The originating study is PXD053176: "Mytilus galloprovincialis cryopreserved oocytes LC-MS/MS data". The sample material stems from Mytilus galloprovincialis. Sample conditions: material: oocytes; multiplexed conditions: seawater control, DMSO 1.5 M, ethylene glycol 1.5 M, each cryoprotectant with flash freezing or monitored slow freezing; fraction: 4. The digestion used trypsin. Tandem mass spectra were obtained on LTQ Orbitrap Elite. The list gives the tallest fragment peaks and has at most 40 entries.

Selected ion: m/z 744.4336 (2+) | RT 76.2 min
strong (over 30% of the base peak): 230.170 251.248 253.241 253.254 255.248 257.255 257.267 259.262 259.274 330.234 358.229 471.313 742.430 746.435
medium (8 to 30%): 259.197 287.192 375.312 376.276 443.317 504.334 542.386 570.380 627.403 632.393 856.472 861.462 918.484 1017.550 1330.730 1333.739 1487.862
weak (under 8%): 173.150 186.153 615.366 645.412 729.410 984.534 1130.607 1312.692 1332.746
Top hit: [+229.1629]-GALVGDNQQK[+229.1629]
Estimated confidence: secure, 99%
Precursor mass error: +1.1 ppm
Bonds covered: 9 of 9
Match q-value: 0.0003
Observed mass: 1486.853 Da
Order not fixed by the main ion series: none
Assignments:
cleaved tag 230.170
a1 259.197
b1 287.192
a2 330.234
b2 358.229
y1 376.276
a3 443.317
b3 471.313
y2 504.334
a4 542.386
b4 570.380
y3-17 615.366
b5 627.403
y3 632.393
y4-17 729.410
b6 742.430
y4 746.435
b7 856.472
y5 861.462
y6 918.484
b8 984.534
y7 1017.550
p 1487.862